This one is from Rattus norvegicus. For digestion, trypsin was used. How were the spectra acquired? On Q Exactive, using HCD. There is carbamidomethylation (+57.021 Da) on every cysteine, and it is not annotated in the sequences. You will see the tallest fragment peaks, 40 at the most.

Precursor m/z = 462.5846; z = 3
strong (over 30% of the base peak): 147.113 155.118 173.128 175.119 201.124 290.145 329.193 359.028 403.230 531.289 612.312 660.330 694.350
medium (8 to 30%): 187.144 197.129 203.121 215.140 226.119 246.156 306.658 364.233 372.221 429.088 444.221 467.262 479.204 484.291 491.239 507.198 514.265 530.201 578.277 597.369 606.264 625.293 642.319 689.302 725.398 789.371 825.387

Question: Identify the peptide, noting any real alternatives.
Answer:
  LKQNLEEQLDR (almost certain)

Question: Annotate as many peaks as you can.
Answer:
* 175.12 = y1+
* 660.33 = y5+
* 403.23 = y3+
* 290.15 = y2+
* 531.29 = y4+
* 789.37 = y6+
* 514.27 = y4-NH3+
* 642.32 = y5-H2O+
* 484.29 = b4+
* 467.26 = b4-NH3+
* 597.37 = b5+

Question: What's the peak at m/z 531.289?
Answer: The ion observed at m/z 531.289 is y4+. It represents the last 4 residues (QLDR), charge 1+.

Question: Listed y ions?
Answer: y1, y2, y3, y4, y5 and y6.